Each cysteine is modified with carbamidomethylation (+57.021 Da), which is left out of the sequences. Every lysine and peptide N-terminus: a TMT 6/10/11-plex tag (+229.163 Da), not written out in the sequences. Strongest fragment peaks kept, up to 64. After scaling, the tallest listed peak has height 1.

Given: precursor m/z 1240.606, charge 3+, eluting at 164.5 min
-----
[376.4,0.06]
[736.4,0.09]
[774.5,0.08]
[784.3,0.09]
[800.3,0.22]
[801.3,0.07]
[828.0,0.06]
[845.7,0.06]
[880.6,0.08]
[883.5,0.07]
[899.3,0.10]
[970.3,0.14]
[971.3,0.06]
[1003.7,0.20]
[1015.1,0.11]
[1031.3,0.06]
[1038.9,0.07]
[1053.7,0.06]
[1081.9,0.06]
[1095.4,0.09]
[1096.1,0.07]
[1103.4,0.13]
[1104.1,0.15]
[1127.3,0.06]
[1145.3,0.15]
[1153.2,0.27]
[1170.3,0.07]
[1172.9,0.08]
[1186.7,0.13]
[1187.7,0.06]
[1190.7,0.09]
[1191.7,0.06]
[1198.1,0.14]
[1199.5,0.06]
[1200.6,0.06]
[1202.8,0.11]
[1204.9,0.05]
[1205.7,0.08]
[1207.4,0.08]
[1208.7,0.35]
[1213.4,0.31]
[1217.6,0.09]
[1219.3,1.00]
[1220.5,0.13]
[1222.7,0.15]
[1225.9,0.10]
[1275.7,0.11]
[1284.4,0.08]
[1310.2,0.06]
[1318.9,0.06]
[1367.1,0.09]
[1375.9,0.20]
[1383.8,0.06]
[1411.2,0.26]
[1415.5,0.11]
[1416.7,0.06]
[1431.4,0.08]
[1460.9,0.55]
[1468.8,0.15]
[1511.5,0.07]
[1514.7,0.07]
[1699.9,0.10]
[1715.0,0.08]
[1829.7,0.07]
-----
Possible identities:
1. KM(ox)DLIDLEDETIDAEVMNSLAVTM(ox)DDFR, probability 0.99
Molecular formula: C152[13C]8H261N35[15N]2O57S3
Calculated mass: 3718.8033 Da
Intensity explained: 46%
Protein match: Transitional endoplasmic reticulum ATPase (Vcp, Q01853)
Protein positions: 426-453
Taxon: Mus musculus
Observed mass: 3718.796 Da
Residues whose order the peaks leave open: K1-D6, E8-D9, E10-I12, S19-L20, M24-D26, F27-R28
Assignments: b9 2+ = 774.5, y6 = 800.3, y6 isotope = 801.3, y7 = 899.3, y8 = 970.3, y8 isotope = 971.3, b13 2+ = 1003.7, b14 2+ = 1038.9, b15 2+ = 1104.1, b16 2+ = 1153.2, y10 = 1170.3, b6 = 1190.7, b6 isotope = 1191.7, y21 2+ = 1208.7, b18 2+ or a7 = 1275.7, y11 = 1284.4, b19-H2O 2+ = 1310.2, b20-NH3 2+ or b20-H2O 2+ = 1367.1, b20 2+ = 1375.9, b21 2+ = 1411.2, y12 = 1415.5, b22 2+ = 1460.9, b23 2+ = 1511.5, y13 = 1514.7, b26 2+ = 1699.9, y16 = 1829.7

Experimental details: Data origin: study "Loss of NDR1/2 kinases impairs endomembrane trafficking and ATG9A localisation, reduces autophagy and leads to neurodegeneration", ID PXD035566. Species of origin: Mus musculus. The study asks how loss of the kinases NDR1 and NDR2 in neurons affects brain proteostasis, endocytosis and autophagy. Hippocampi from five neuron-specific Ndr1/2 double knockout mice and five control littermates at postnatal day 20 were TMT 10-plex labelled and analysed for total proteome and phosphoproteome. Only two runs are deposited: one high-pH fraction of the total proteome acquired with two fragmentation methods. enzyme=trypsin. MS instrument: Orbitrap Eclipse | fragmentation: CID. Fragment masses are of low resolution, good to about 0.5 m/z.